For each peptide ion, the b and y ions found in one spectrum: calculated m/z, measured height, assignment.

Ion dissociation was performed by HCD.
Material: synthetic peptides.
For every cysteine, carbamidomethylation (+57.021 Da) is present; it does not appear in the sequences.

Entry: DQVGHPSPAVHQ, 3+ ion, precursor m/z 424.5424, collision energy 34
147.076  92 y1
244.093  77 b2
276.150  30 y5 2+
284.135  100 y2
368.193  18 y7 2+
383.204  27 y3
436.722  17 y8 2+
454.241  20 y4
465.233  23 y9 2+
514.767  16 y10 2+
551.294  78 y5
638.326  16 y6
735.378  89 y7

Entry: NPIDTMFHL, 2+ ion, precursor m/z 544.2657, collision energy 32
132.102  6 y1
212.103  10 b2
269.161  100 y2
325.187  18 b3
416.229  40 y3
487.244  35 y8 2+
547.270  35 y4
648.317  34 y5
763.344  88 y6
876.428  32 y7

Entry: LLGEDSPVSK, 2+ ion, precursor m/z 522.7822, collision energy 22
227.175  45 b2
234.145  2 y2
284.197  3 b3
409.698  1 y8 2+
413.239  3 b4
430.266  2 y4
466.240  11 y9 2+
517.298  4 y5
528.266  2 b5
632.325  8 y6
761.368  4 y7
811.420  1 b8
818.389  100 y8
931.473  8 y9

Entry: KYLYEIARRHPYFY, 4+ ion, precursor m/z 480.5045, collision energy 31
182.081  100 y1
292.166  8 b2
329.150  19 y2
405.250  14 b3
444.251  5 b10 3+
476.602  4 b11 3+
530.956  62 b12 3+
555.286  10 y8 2+
568.313  7 b4
579.979  33 b13 3+
597.343  4 b9 2+
611.828  21 y9 2+
665.873  2 b10 2+
676.349  17 y10 2+
697.356  2 b5
757.881  10 y11 2+
795.931  9 b12 2+
814.423  4 y12 2+

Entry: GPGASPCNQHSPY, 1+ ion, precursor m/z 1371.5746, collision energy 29
503.225  7 y4
631.283  2 y5
741.298  5 b8
745.326  5 y6
869.357  10 b9
905.357  2 y7
1002.410  37 y8
1006.416  52 b10
1089.442  10 y9
1093.448  100 b11
1160.479  7 y10
1190.501  5 b12
1217.500  16 y11
1314.553  3 y12

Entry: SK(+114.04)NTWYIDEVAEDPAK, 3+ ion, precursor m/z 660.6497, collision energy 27
147.113  8 y1
218.150  4 y2
315.203  45 y3
315.658  3 y6 2+
330.177  6 b2
365.193  2 y7 2+
366.177  8 b5 2+
430.230  19 y4
444.220  4 b3
447.709  6 b6 2+
504.251  3 b7 2+
545.268  7 b4
559.272  27 y5
561.764  4 b8 2+
625.301  3 y11 2+
626.286  9 b9 2+
630.309  100 y6
711.338  3 b11 2+
729.378  50 y7
731.347  40 b5
858.420  33 y8
894.410  63 b6
973.447  90 y9
1007.495  17 b7
1086.531  20 y10
1122.521  8 b8
1249.595  5 y11
1251.564  17 b9

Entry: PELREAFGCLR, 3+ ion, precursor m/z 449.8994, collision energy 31
175.119  7 y1
227.103  5 b2
248.648  2 b4 2+
288.203  3 y2
313.169  3 b5 2+
348.687  4 b6 2+
448.234  4 y3
504.756  4 y8 2+
505.255  25 y4
561.298  61 y9 2+
625.330  3 b5
625.819  100 y10 2+
652.324  11 y5
696.367  6 b6
723.361  6 y6
852.403  7 y7

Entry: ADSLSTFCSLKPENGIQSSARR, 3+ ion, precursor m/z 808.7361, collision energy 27
175.119  4 y1
187.071  7 b2
274.103  29 b3
387.187  4 b4
494.768  7 y9 2+
607.815  29 y11 2+
671.863  13 y12 2+
728.405  4 y13 2+
771.921  24 y14 2+
851.936  56 y15 2+
925.471  51 y16 2+
975.994  58 y17 2+
1011.975  2 b19 2+
1019.510  100 y18 2+
1076.052  11 y19 2+
1119.568  11 y20 2+
1848.880  2 b17

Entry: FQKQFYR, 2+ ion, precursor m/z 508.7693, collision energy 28
175.119  23 y1
276.134  31 b2
338.182  6 y2
371.206  23 y5 2+
404.229  3 b3
435.235  8 y6 2+
485.251  18 y3
532.288  5 b4
613.309  49 y4
741.404  100 y5
842.420  3 b6
869.463  9 y6

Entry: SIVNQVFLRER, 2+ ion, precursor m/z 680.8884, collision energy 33
175.119  84 y1
201.123  100 b2
300.192  23 b3
304.162  19 y2
410.245  7 y6 2+
414.235  13 b4
460.263  8 y3
474.275  11 y7 2+
531.296  37 y8 2+
542.293  14 b5
573.347  7 y4
580.830  58 y9 2+
637.372  10 y10 2+
641.362  8 b6
720.415  24 y5
819.484  18 y6
947.542  10 y7
1057.615  12 b9
1061.585  22 y8
1160.653  11 y9
1186.658  37 b10

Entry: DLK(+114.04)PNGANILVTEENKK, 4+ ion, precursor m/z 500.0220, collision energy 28
147.113  22 y1
229.118  38 b2
236.132  16 b3 2+
275.208  4 y2
374.695  25 y6 2+
389.251  8 y3
424.230  31 y7 2+
471.256  89 b3
480.772  46 y8 2+
509.611  89 y14 3+
518.293  16 y4
537.314  17 y9 2+
568.309  8 b4
590.323  43 y15 3+
594.335  62 y10 2+
629.854  10 y11 2+
647.336  26 y5
658.364  44 y12 2+
682.352  7 b5
715.386  24 y13 2+
739.373  10 b6
748.384  100 y6
763.912  51 y14 2+
810.410  10 b7
847.452  74 y7
960.536  39 y8

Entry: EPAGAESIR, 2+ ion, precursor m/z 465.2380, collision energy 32
175.119  23 y1
227.103  2 b2
288.161  3 y5 2+
288.203  8 y2
316.672  1 y6 2+
352.190  4 y7 2+
375.235  52 y3
400.717  19 y8 2+
504.278  94 y4
575.315  46 y5
632.336  100 y6
703.373  98 y7
800.426  2 y8

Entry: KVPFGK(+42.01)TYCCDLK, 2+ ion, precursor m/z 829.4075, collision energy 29
147.113  5 y1
228.171  4 b2
260.197  10 y2
535.254  3 y4
695.285  4 y5
715.826  100 y11 2+
765.360  8 y12 2+
858.348  5 y6
959.396  12 y7
1129.502  3 y8
1186.523  15 y9
1333.592  5 y10
1398.618  3 b11
1430.644  22 y11
1511.702  1 b12